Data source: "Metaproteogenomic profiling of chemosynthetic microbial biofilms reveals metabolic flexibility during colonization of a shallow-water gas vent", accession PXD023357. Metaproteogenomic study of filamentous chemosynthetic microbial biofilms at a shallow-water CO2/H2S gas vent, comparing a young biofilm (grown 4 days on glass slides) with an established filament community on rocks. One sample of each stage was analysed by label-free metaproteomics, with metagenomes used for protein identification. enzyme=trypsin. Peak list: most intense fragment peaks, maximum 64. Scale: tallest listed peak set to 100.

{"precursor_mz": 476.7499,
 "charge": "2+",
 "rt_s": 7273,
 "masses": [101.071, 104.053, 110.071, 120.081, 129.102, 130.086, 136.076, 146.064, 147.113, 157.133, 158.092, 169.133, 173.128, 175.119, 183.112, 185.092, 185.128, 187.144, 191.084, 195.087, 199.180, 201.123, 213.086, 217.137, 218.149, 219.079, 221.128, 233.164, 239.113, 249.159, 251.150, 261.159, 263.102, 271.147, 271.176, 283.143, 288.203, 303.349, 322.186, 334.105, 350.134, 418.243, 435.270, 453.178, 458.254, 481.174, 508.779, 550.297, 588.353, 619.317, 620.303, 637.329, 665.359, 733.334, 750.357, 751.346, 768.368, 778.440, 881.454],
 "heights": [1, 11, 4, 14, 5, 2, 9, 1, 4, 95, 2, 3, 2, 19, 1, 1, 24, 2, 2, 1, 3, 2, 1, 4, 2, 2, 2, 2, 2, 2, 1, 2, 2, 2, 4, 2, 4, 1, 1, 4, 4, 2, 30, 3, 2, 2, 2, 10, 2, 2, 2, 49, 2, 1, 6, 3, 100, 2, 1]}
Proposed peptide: AIMSDFLR - high, 99%
Mods: none
Precursor mass error: +0.5 ppm
Explained intensity: 83%
Bonds covered: 7 of 7
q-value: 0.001
Stretches of unproven order: none
Marked peaks: M immonium at 104.053, F immonium at 120.081, a2+ at 157.133, y1-NH3+ at 158.092, y1+ at 175.119, b2+ at 185.128, internal MS-CO at 191.084, internal MS at 219.079, internal FL-CO at 233.164, internal FL at 261.159, internal DF at 263.102, y2-NH3+ at 271.176, y2+ at 288.203, internal MSD at 334.105, internal SDF at 350.134, y3-NH3+ at 418.243, y3+ at 435.270, internal MSDF at 481.174, y4+ at 550.297, y5-H2O+ at 619.317, y5-NH3+ at 620.303, y5+ at 637.329, y6-H2O+ at 750.357, y6-NH3+ at 751.346, y6+ at 768.368, y7+ at 881.454